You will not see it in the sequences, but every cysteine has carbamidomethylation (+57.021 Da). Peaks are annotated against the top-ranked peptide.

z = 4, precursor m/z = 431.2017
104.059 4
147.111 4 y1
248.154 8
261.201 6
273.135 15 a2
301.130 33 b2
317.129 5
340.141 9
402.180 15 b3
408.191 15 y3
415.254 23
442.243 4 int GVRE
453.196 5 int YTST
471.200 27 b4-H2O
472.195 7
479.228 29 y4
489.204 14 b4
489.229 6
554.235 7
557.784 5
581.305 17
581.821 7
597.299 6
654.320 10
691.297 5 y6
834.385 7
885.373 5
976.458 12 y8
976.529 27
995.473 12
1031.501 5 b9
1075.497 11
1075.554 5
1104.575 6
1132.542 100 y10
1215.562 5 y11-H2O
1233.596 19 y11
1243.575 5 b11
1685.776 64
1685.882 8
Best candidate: HYTSTGVREPDACTK (0.99)
Modifications: only the fixed ones | Chemical formula: C71H112N22O26S | Calculated mass: 1720.7839 Da | Precursor mass error: -3.6 ppm | Precursor neutral mass: 1720.778 Da | Stretches of unproven order: H1-Y2, G6-V7, R8-E9, P10-D11, C13-T14

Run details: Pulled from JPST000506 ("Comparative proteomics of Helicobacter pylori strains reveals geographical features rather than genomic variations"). Experimental condition: organism: Helicobacter pylori. Digest: trypsin.